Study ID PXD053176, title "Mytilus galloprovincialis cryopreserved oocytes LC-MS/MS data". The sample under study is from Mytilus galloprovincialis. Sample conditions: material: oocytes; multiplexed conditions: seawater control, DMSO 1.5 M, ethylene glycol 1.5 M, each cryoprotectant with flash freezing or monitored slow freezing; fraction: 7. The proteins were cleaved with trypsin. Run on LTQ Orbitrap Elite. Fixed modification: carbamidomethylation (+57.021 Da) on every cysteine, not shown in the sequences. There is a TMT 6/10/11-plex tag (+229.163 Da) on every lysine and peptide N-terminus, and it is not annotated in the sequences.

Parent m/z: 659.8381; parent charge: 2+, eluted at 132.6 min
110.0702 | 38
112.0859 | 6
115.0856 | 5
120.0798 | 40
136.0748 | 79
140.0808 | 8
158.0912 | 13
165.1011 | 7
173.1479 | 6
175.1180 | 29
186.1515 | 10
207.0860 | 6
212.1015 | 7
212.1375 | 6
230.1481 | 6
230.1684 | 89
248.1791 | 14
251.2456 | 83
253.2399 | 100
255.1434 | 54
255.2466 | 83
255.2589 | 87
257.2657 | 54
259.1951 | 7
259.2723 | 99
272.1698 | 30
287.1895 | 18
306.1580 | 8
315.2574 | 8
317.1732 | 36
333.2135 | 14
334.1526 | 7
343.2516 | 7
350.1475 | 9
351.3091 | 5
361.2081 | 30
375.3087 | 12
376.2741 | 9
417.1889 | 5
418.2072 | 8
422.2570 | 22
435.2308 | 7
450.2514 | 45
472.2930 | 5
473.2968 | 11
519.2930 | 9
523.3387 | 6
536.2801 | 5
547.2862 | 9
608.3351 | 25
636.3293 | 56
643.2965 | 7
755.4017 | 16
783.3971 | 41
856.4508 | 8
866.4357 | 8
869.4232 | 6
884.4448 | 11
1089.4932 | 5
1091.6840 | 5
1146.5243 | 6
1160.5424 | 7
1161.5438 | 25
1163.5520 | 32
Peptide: GYWFTYPR
Confidence: very strong
Modifications: only the fixed ones; Molecular formula: C63[13C]4H88N13[15N]O14; Theoretical neutral mass: 1317.6709 Da; Explained intensity: 41%; Source protein: G8 domain-containing protein (MGAL_10B035197, A0A8B6DQH2); Measured neutral mass: 1317.662 Da
Assignments: 112.0859 -> imm. R-NH3 | 120.0798 -> imm. F | 136.0748 -> imm. Y | 158.0912 -> y(1)-NH3 | 175.1180 -> y(1) | 230.1684 -> intact tag | 255.1434 -> y(2)-NH3 | 259.1951 -> a(1) | 272.1698 -> y(2) | 287.1895 -> b(1) | 418.2072 -> y(3)-NH3 | 422.2570 -> a(2) | 435.2308 -> y(3) | 450.2514 -> b(2) | 536.2801 -> y(4) | 608.3351 -> a(3) | 636.3293 -> b(3) | 755.4017 -> a(4) | 783.3971 -> b(4) | 856.4508 -> a(5) | 866.4357 -> b(5)-H2O | 869.4232 -> y(6) | 884.4448 -> b(5)